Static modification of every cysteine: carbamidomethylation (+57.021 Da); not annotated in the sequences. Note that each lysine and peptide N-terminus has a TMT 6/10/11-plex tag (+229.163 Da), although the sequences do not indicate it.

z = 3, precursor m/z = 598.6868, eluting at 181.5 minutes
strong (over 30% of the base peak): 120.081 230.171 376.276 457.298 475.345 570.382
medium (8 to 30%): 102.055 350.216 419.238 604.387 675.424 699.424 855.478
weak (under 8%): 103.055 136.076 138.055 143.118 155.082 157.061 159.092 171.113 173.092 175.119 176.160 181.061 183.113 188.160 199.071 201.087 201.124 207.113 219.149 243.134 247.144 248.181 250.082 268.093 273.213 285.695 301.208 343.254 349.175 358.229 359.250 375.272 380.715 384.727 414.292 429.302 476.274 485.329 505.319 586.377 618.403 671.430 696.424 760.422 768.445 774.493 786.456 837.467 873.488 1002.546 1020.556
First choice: AGVLESSFVAEVK (very strong)
Mods: only the fixed ones | Mass error: +2.5 ppm | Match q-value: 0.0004 | Precursor neutral mass: 1793.039 Da | Order not fixed by the main ion series: none
What each peak is:
Imm-E: 102.055
Imm-F: 120.081
VA-CO internal: 143.118
VA internal: 171.113
AE-CO internal: 173.092
AE internal: 201.087
FV-CO internal: 219.149
cleaved tag: 230.171
LE internal: 243.134
FV internal: 247.144
a1: 273.213
b1: 301.208
b2: 358.229
y1-NH3: 359.250
y1: 376.276
a3: 429.302
b3: 457.298
y2: 475.345
b4: 570.382
y3-H2O: 586.377
y3: 604.387
a5: 671.430
y4: 675.424
b5: 699.424
b6-H2O: 768.445
y5: 774.493
b6: 786.456
b7-H2O: 855.478
b7: 873.488
b8-H2O: 1002.546
b8: 1020.556

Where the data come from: Organism: Emiliania huxleyi. Proteins were cut into peptides with trypsin. Precursors were fragmented using HCD; instrument: Q Exactive HF.